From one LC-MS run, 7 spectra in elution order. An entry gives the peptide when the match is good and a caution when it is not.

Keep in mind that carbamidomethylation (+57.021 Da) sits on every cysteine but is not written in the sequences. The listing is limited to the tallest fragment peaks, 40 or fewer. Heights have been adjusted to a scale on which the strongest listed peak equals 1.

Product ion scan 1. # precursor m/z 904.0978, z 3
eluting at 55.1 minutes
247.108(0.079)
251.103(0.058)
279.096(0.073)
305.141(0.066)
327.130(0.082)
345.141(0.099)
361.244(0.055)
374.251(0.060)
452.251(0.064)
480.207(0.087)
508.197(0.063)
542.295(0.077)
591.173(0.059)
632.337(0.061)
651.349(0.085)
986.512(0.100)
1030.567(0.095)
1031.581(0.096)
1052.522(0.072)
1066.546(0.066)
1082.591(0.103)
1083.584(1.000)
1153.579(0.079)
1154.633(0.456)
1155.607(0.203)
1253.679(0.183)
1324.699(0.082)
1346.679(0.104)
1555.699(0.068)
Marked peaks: y3 +ARK 374.251, y5 +EQ[+0.9840] 632.337, y8 +PEK 986.512, y9 +P 1083.584, y9 2+ 542.295, y10 +A 1154.633, y11 +V 1253.679, y12 +A 1324.699, y18 2+ 1052.522, b4 345.141, b5 +Y 508.197, y9-NH3 1066.546, b4-H2O 327.130, a5 480.207, internal-DY-CO 251.103, internal-DY 279.096, internal-PPEK 452.251
Shortlist:
#1 SAADYVFLDCEDAVAPPEKEQ[+0.9840]ARK (good)

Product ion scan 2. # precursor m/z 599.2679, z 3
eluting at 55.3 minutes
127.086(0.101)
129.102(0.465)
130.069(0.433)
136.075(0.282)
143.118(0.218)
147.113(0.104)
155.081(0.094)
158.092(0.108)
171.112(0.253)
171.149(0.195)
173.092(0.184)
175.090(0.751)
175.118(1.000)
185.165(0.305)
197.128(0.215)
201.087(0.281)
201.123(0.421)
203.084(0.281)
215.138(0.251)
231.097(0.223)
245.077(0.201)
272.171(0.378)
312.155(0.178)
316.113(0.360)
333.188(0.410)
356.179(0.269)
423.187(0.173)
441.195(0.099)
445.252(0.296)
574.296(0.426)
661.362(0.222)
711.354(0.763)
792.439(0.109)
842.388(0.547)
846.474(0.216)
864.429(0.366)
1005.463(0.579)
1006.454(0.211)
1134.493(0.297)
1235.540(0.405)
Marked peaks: y1 +R 175.118, y4 +NGV 445.252, y5 +E 574.296, y6 +H 711.354, y6 2+ 356.179, y7 +M 842.388, y8 +Y 1005.463, y9 +E 1134.493, y10 +T 1235.540, b2 +MA 203.084, y1-NH3 158.092, a2 175.090, internal-AE-CO 173.092, internal-LT-H2O 197.128, internal-AE 201.087, internal-LT 215.138, internal-TE 231.097, internal-ED 245.077, internal-AED 316.113, immonium Y 136.075
Shortlist:
#1 MAEDLTEYMHENGVR as its M+1 isotope (firm)

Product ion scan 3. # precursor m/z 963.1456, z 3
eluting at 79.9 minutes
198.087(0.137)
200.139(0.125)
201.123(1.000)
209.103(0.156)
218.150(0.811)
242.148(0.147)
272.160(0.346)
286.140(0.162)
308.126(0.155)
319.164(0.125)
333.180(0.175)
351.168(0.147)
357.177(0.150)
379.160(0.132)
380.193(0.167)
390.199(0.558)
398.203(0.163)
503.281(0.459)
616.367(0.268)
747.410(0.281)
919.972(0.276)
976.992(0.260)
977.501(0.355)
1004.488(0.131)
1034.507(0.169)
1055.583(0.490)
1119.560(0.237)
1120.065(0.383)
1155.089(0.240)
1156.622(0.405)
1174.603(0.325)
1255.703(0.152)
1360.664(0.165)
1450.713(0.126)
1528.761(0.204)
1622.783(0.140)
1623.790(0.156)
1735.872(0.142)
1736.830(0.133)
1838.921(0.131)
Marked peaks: none
Shortlist: none found

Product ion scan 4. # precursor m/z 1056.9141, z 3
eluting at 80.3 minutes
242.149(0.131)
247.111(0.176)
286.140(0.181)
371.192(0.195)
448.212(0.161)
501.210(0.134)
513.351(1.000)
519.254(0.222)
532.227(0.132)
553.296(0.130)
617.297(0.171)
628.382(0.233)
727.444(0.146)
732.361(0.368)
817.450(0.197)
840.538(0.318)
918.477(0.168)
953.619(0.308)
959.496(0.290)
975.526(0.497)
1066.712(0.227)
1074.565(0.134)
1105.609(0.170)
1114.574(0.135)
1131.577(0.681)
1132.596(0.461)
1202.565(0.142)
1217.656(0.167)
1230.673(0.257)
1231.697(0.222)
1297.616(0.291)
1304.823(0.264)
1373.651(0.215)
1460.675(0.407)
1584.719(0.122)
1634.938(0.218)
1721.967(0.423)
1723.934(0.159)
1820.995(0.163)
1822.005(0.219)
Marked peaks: y4 513.351, y5 +D 628.382, y6 +V 727.444, y7 +L 840.538, y8 +I 953.619, y9 +L 1066.712, y11 +TH 1304.823, y15 1634.938, y16 +S 1721.967, y17 +V 1820.995, b3 +ALG 242.149, b4 +E 371.192, b6 +VM[+15.9949] 617.297, y23-NH3 2+ 1217.656, internal-GEV 286.140, y17 isotope 1822.005
Shortlist:
#1 ALGEVM[+15.9949]VQNGFALVSGGTDTHLILVDLRPK as its M+2 isotope (fair)
#2 ALGEVM[+15.9949]VQN[+0.9840]GFALVSGGTDTHLILVDLRPK as its M+1 isotope (speculative)
Deamidation and a 13C precursor both add about 1 Da.

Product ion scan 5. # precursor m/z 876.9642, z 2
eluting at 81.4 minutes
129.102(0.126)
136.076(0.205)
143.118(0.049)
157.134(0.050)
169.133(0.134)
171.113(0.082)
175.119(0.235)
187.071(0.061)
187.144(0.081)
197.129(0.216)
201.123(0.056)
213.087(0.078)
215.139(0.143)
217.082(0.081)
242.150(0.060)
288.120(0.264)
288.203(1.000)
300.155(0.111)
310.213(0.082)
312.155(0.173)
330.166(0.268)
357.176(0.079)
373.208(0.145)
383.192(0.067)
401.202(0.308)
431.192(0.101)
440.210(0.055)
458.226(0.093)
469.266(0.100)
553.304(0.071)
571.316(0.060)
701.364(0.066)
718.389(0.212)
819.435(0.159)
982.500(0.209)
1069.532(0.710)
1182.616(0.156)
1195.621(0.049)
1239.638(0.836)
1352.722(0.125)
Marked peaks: y1 +R 175.119, y6 718.389, y7 +T 819.435, y8 +Y 982.500, y9 +S 1069.532, y10 +I 1182.616, y11 +G 1239.638, y12 +I 1352.722, b2 +LT 215.139, b3 +D 330.166, b4 +A 401.202, y6-NH3 701.364, b2-H2O 197.129, b3-H2O 312.155, b4-H2O 383.192, b6-H2O 553.304, a2 187.144, a4 373.208, internal-IG-CO 143.118, internal-IG 171.113, internal-DA 187.071, internal-IS 201.123, internal-TD 217.082, internal-AIG 242.150, internal-TDA 288.120, internal-DAI 300.155, internal-DAIG 357.176, immonium Y 136.076
Shortlist:
#1 LTDAIGISYTPFAD[+14.0157]VR (fair)
#2 LTDAIGISYTPFADVR[+14.0157] (speculative)
Same sequence; the site is what is uncertain.

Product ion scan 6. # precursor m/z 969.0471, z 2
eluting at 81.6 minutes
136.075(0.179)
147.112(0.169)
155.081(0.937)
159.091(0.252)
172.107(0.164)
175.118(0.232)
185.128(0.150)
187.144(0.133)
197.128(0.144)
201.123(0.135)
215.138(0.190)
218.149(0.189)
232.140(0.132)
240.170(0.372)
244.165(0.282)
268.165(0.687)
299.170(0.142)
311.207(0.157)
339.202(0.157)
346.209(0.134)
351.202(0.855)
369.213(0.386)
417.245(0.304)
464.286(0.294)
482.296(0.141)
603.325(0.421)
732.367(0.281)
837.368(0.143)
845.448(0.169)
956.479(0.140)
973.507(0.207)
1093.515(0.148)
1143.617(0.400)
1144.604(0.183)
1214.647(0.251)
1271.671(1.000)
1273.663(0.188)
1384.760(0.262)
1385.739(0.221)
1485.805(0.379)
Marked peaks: none
Shortlist: unknown

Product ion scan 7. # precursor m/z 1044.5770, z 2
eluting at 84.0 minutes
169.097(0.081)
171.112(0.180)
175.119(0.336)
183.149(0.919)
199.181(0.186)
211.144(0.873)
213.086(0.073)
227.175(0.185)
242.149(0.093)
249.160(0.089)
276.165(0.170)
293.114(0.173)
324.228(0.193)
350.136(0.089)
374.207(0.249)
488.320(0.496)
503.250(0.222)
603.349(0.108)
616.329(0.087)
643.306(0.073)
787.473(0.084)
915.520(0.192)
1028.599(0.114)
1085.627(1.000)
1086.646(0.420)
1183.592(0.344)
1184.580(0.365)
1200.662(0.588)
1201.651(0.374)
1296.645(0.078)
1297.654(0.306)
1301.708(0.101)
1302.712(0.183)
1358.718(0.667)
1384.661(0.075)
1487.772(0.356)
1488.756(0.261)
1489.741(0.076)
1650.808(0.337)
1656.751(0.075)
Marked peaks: y1 +R 175.119, y2 +T 276.165, y4 +LV 488.320, y5 +D 603.349, y7 +AI 787.473, y8 +Q 915.520, y9 +I 1028.599, y10 +G 1085.627, y11 +N[+0.9840] 1200.662, y12 +T 1301.708, y13 +G 1358.718, y14 +E 1487.772, y15 +Y 1650.808, b2 +IL 227.175, b3 +P 324.228, a2 199.181, internal-GI 171.112, internal-LP-CO 183.149, internal-LP 211.144, internal-IQ 242.149, internal-YE 293.114, internal-YEG 350.136, internal-PIY 374.207, internal-PIYE 503.250, y12 isotope 1302.712
Shortlist:
#1 ILPIYEGTN[+0.9840]GIQAIDLVTR as its M+1 isotope (good)

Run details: Organism(s): Hyphomicrobium sp. MC8b. Recorded for this sample: strain: MC8b; material: cells; medium: mineral minimal medium; time: exponential phase; genome: PRJEB40967. Enzyme: trypsin. What were the spectra measured on? Q Exactive HF.